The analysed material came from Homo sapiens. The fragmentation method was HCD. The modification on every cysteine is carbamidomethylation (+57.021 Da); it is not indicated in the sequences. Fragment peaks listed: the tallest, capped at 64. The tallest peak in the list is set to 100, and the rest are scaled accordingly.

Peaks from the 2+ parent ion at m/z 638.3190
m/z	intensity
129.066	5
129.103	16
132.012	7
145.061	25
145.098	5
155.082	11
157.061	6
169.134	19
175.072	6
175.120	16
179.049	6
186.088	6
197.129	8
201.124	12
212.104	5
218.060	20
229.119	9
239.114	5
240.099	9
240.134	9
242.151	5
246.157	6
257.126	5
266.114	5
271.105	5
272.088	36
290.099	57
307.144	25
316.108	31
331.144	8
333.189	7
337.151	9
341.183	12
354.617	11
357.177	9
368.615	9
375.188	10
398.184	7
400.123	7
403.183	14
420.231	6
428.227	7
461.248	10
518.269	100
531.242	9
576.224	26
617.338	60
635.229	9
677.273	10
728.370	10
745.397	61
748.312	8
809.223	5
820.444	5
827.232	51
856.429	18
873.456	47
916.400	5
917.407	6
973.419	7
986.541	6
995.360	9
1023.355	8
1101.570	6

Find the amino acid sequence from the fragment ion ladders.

The 2+ precursor at m/z 638.3190 corresponds to a neutral mass of 1274.623 Da.

y series read C-terminus first; origin at water plus a proton (19.018):
y1 175.120: +156.102 = R
y2 246.157: +71.037 = A
y3 333.189: +87.032 = S
y? 461.248: +128.059 = a gap that could be Q, or A + G
y? 518.269: +57.021 = G
y? 617.338: +99.069 = V
y? 745.397: +128.059 = Q
y? 873.456: +128.059 = Q
y? 986.541: +113.085 = L/I
y? 1101.570: +115.029 = D
From the last y ion up to MH+: 174.06 = perhaps S + S

b ions, from the N-terminus, starting at a proton (1.007):
b2 175.072: +174.065 = perhaps S + S
b3 290.099: +115.027 = D
b4 403.183: +113.084 = L/I
b5 531.242: +128.059 = Q

Together the steps give [174.065 Da]DLQQVG[128.059 Da]SAR, with each open stretch written as its mass. L = Leu or Ile.

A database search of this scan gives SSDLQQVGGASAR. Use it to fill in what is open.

174.065 = SS (calculated 174.064)
128.059 = GA (calculated 128.059)
The peptide's calculated mass is 1274.621 Da.

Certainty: 0.99
Peak annotations:
129.066: GA internal
157.061: b2-H2O
175.072: b2
175.120: y1
186.088: GGA internal
201.124: DL-CO internal
229.119: DL internal
242.151: LQ internal
246.157: y2
257.126: QQ internal
272.088: b3-H2O
290.099: b3
333.189: y3
357.177: DLQ internal
375.188: a4
403.183: b4
428.227: y9-H2O²⁺
461.248: y5
518.269: y6
531.242: b5
617.338: y7
728.370: y8-NH3
745.397: y8
856.429: y9-NH3
873.456: y9
986.541: y10
1101.570: y11